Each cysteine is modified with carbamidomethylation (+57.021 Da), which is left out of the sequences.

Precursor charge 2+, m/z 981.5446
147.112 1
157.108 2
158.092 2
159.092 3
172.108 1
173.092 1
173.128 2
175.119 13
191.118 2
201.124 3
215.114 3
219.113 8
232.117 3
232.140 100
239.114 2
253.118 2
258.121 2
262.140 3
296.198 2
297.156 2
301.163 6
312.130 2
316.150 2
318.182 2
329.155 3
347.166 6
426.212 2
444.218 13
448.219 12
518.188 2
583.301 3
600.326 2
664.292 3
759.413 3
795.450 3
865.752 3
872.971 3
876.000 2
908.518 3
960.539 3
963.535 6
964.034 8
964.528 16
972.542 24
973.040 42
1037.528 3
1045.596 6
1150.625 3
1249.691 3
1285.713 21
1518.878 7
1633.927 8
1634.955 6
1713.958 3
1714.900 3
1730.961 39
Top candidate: LSLNNGSITHLVIRPN[Deamidated]GR (99%)
PTMs: deamidation on N16
Molecular formula: C84H144N28O26
Matched intensity: 68%
Backbone bonds with an ion: 9 of 17
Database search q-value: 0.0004
Protein: Serine/threonine-protein phosphatase PGAM5, mitochondrial (PGAM5, Q96HS1)
Residues: 252-269
Species: Homo sapiens
Observed mass: 1961.075 Da
Residues whose order the peaks leave open: L1-S2, L3-H10
Peak annotations:
157.108	y1-H2O
158.092	y1-NH3
173.128	a2
175.119	y1
201.124	b2
215.114	y2-NH3
232.140	y2
239.114	int(TH)
296.198	b3-H2O
329.155	y3-H2O
347.166	y3
426.212	y4-H2O
444.218	y4
583.301	y5-NH3
600.326	y5
759.413	y14-NH3^2+
795.450	y7-NH3
872.971	y16-NH3^2+
972.542	parent-H2O^2+
973.040	parent-NH3^2+
1037.528	b10
1045.596	y9-NH3
1150.625	b11
1249.691	b12
1518.878	b14
1730.961	b16

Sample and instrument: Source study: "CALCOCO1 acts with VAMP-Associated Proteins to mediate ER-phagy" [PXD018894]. The origin of the sample is Homo sapiens. Experimental condition: strain: Flp-In T-REx HEK293; material: cell lysate; genotype: stable expression of EGFP-CALCOCO1; treatment: bait: EGFP-CALCOCO1; extract: GFP immunoprecipitate. Proteins were cut into peptides with trypsin. Fragment spectra were generated by HCD and measured on Q Exactive.